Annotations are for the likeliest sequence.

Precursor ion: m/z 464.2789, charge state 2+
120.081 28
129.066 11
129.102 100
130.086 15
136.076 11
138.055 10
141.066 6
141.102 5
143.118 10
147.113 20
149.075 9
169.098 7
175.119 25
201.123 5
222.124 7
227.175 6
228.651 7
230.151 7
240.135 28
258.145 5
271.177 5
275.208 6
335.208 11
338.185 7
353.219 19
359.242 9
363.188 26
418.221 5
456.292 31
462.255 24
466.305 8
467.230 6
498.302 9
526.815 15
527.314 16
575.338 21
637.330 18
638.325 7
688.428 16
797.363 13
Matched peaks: 147.113 = y1; 363.188 = y3; 462.255 = y4; 575.338 = y5; 688.428 = y6; 240.135 = b2; 353.219 = b3; 466.305 = b4; 129.102 = y1-H2O; 130.086 = y1-NH3; 258.145 = y2-H2O; 222.124 = b2-H2O; 335.208 = b3-H2O
Matches:
* [Gln->pyro-Glu]-QKLLVSEK (prob. 99%)
Monoisotopic mass: 926.5437 Da
Precursor error: -0.5 ppm
Explained intensity: 51%
Measured neutral mass: 926.543 Da

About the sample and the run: Enzymatic digestion was performed using trypsin. Instrument of acquisition: Q Exactive HF.